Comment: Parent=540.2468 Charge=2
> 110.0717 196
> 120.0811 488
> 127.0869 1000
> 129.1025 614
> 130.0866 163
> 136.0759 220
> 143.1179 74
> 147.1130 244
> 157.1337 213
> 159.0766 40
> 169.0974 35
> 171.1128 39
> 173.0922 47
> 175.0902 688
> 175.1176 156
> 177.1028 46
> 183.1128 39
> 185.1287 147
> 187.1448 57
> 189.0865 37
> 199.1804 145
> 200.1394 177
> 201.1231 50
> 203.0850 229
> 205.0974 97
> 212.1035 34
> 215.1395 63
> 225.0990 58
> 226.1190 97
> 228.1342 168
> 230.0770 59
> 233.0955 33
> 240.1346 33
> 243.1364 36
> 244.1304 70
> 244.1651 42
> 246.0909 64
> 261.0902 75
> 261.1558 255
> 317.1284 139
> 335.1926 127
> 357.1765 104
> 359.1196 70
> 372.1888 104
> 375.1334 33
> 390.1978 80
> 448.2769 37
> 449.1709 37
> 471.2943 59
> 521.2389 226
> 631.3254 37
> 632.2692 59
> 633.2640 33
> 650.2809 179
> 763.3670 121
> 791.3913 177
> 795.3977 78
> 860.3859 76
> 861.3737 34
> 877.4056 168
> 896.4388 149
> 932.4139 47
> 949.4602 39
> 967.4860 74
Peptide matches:
- AMNLEMENK 0.99
Formula: C43H74N12O16S2; Intensity explained: 41%; Cleavages seen: 7 of 8; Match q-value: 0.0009; Precursor neutral mass: 1078.479 Da
Labelled peaks: [(175.0902, "a2+"), (129.1025, "y1-H2O+"), (261.1558, "y2+"), (147.1130, "y1+"), (203.0850, "b2+"), (521.2389, "y4+"), (650.2809, "y5+"), (877.4056, "y7+"), (130.0866, "y1-NH3+"), (317.1284, "b3+"), (763.3670, "y6+"), (372.1888, "y3-H2O+"), (357.1765, "internal NLE"), (390.1978, "y3+"), (860.3859, "y7-NH3+"), (244.1304, "y2-NH3+"), (632.2692, "y5-H2O+"), (375.1334, "internal MEN")]

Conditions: Peptides were generated by digestion with trypsin. The peptides were measured on Q Exactive.